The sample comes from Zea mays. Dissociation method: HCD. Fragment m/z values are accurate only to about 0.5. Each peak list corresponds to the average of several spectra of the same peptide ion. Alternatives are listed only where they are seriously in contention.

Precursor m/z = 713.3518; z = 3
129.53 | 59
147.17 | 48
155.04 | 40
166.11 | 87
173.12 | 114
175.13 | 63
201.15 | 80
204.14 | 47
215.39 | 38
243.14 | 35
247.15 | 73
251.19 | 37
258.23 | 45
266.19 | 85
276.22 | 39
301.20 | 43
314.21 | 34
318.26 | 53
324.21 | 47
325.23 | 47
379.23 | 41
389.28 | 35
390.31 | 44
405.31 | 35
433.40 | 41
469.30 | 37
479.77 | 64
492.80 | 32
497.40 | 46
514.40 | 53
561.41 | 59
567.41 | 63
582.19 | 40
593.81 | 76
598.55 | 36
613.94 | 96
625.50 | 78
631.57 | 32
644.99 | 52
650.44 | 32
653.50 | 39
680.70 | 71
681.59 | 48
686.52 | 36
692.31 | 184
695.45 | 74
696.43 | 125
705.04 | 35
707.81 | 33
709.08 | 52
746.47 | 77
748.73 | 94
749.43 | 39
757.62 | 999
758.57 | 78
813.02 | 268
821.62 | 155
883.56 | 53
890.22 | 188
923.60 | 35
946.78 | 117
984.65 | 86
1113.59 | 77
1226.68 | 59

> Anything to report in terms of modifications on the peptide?
Yes, the peptide is modified: oxidation on M2.

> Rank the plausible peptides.
* VM(+15.99)IHQPQGGSEGNVEEVRR (0.99)

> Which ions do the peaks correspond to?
{"y2(2+)": 166.11, "y1": 175.13, "b2": 247.15, "y2-NH3": 314.21, "b4": 497.40, "y12(2+)": 644.99, "y13(2+)": 709.08, "y14-H2O(2+) or y14-NH3(2+)": 748.73, "y14(2+)": 757.62, "y15(2+)": 821.62, "y7-H2O": 883.56, "y16(2+)": 890.22, "y17(2+)": 946.78}

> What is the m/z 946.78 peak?
m/z 946.78, ion y17(2+), the last 17 residues (IHQPQGGSEGNVEEVRR), charge 2+.

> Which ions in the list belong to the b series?
b2 and b4.

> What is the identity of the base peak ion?
m/z 757.62 is identified as y14(2+), representing the last 14 residues (PQGGSEGNVEEVRR), charge 2+.

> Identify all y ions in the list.
y1, y2, y12, y13, y14, y15, y16 and y17.